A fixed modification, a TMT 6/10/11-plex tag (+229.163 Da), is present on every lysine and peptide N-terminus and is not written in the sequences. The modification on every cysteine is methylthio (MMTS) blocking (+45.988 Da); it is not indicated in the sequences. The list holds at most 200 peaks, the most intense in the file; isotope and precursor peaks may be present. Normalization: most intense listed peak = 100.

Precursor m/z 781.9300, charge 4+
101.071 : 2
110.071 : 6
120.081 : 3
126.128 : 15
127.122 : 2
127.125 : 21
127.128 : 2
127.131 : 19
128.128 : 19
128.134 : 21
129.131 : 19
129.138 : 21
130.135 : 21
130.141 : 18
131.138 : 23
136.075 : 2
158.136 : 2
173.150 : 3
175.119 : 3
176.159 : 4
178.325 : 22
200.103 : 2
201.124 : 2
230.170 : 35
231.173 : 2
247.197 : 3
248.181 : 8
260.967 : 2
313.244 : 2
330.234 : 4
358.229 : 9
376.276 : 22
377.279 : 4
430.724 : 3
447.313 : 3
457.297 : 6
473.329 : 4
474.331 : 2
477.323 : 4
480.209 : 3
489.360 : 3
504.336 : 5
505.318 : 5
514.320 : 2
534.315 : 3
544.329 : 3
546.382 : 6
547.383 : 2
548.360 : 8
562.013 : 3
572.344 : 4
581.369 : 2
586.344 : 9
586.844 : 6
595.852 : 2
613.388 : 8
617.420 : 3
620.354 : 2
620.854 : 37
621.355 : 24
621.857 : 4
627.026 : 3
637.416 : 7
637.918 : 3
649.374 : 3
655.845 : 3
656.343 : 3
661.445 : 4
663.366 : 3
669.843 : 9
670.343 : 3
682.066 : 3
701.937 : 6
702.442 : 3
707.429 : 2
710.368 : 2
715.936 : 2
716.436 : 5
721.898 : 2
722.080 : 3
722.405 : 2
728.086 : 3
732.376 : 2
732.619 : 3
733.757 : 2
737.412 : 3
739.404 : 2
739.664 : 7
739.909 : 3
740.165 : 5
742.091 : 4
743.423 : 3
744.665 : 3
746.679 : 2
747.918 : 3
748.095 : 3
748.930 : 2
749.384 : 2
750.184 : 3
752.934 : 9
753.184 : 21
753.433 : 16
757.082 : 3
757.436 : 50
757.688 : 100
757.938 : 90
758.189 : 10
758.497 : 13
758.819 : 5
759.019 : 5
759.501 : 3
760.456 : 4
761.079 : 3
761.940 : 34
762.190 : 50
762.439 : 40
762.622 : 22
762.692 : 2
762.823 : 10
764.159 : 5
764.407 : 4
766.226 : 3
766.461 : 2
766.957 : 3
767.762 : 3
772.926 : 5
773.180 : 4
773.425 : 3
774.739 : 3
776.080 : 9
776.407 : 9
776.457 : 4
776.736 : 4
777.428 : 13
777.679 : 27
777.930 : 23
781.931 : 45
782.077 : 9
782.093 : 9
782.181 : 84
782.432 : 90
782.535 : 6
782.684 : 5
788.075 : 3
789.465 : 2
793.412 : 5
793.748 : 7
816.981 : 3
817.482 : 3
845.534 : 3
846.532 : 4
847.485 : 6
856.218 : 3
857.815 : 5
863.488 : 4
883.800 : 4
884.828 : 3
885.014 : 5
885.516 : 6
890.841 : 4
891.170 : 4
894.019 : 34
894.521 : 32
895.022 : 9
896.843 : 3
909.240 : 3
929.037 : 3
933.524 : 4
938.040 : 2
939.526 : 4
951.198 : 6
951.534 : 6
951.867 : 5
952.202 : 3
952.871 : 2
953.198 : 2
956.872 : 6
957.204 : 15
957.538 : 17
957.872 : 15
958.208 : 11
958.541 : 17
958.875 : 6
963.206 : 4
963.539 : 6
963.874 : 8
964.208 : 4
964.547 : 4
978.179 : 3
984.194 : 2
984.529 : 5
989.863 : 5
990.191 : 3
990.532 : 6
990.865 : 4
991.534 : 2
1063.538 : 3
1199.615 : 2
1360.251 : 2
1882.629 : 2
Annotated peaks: 376.276 = y1 +K; 477.323 = y2 +T; 548.360 = y3 +A; 661.445 = y4 +L; 758.497 = y5 +P; 845.534 = y6 +S; 637.416 = y8(2+) +AK; 701.937 = y9(2+) +E; 766.461 = y10(2+) +E; 816.981 = y11(2+) +T; 894.019 = y13(2+) +PG; 358.229 = b1 +Q; 457.297 = b2 +V; 514.320 = b3 +G; 613.388 = b4 +V; 760.456 = b5 +F; 847.485 = b6 +S; 586.344 = b9(2+) +PAR; 669.843 = b10(2+) +S[Phospho]; 757.938 = y10-17(2+); 885.014 = y13-18(2+); 743.423 = b5-17; 620.854 = b10-98(2+); 330.234 = a1; 757.436 = parent-98(4+); 777.428 = parent-18(4+); 777.679 = parent-17(4+); 781.931 = parent(4+); 101.071 = Imm-Q; 120.081 = Imm-F; 230.170 = tag ion; 126.128 = tag reporter; 127.122 = tag reporter; 127.125 = tag reporter; 127.128 = tag reporter; 127.131 = tag reporter; 128.128 = tag reporter; 128.134 = tag reporter; 129.131 = tag reporter; 129.138 = tag reporter; 130.135 = tag reporter; 130.141 = tag reporter; 131.138 = tag reporter; 231.173 = tag ion 13C; 377.279 = y1 13C; 586.844 = b9(2+) 13C; 621.355 = b10-98(2+) 13C; 621.857 = b10-98(2+) 13C2; 637.918 = y8(2+) 13C; 670.343 = b10(2+) 13C; 702.442 = y9(2+) 13C; 757.688 = parent-98(4+) 13C; 759.501 = y5 13C; 766.957 = y10(2+) 13C; 777.930 = parent-17(4+) 13C; 782.181 = parent(4+) 13C; 782.432 = parent(4+) 13C2; 782.684 = parent(4+) 13C3; 817.482 = y11(2+) 13C; 885.516 = y13-18(2+) 13C; 894.521 = y13(2+) 13C; 895.022 = y13(2+) 13C2
Candidate peptides:
1) QVGVFSPARS[Phospho]PGTEEAKSPLATK (prob. 98%)
Calculated mass: 3123.6938 Da | Error: -0.9 ppm | Matched intensity: 59% | Protein's organism: Mus musculus | Measured neutral mass: 3123.691 Da | Order not fixed by the main ion series: P7-R9, P11-G12, A16-K17

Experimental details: Sample organism: Mus musculus. Conditions of this sample: strain: C57BL/6J; material: quadriceps muscle; extract: TiO2 phosphopeptide enrichment (acetyl-lysine flow-through); sex: male; mixed groups: young, aged, aged + Corylin, pooled reference. The peptides result from digestion with trypsin. Acquired on Orbitrap Fusion Lumos.